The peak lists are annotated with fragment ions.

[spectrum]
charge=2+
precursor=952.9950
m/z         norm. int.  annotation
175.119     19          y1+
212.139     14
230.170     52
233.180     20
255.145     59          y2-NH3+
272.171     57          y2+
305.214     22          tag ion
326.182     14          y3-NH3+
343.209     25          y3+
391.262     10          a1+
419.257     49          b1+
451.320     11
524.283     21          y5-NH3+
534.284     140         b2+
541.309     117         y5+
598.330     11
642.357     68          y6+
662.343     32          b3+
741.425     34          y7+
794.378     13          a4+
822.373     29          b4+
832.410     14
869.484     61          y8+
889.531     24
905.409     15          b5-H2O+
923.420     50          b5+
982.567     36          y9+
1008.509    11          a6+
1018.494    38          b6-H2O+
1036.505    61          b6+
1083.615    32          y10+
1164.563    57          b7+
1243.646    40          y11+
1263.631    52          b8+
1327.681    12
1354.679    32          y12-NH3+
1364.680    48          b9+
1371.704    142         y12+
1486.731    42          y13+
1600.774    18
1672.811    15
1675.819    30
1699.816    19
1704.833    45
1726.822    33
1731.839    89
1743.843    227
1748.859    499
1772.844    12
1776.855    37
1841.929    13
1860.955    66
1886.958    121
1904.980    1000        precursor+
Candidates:
* (+304.21)-NDQC(+57.02)TIQVTPTAPR (prob. 0.99)
Elemental formula: C73[13C]7H134N22[15N]2O27S
Monoisotopic mass: 1903.9747 Da
Intensity explained: 64%
Bonds covered: 12 of 13
Protein match: non-specific serine/threonine protein kinase (LOC103055966, A0A9F2RC33)
Location: 993-1006
Protein's organism: Python bivittatus
Precursor neutral mass: 1903.975 Da

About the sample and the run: The sample was sourced from Python bivittatus. Sample conditions: material: heart ventricle tissue; mixed: pooled feeding timepoints (TMT multiplex). Protein digestion was performed with trypsin. The experiment used Q Exactive HF-X as its mass spectrometer. Note that fragments of known charge are reported as if singly charged.